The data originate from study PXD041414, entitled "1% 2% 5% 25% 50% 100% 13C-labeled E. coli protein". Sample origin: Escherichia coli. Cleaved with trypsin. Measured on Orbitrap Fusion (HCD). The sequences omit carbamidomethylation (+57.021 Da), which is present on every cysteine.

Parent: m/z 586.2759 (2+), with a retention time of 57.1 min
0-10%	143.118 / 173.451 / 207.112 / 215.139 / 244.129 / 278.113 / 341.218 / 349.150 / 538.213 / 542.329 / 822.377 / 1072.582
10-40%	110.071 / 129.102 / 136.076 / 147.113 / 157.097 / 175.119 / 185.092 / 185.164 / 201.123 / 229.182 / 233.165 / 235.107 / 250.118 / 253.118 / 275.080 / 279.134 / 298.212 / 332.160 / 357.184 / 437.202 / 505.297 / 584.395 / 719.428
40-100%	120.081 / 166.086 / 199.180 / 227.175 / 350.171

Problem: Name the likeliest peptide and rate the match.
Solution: LLAYNCSPSF (almost certain)

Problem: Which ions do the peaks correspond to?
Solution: 120.081 imm. F | 136.076 imm. Y | 157.097 SP-CO internal | 166.086 y1 | 185.092 SP internal | 199.180 a2 | 227.175 b2 | 235.107 y2-H2O | 250.118 YN-CO internal | 253.118 y2 | 275.080 NC internal | 278.113 YN internal | 298.212 b3 | 332.160 y3-H2O | 349.150 AYN internal | 350.171 y3 | 437.202 y4 | 822.377 b7

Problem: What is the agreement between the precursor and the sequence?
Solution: Computed m/z 586.2762, giving -0.6 ppm error.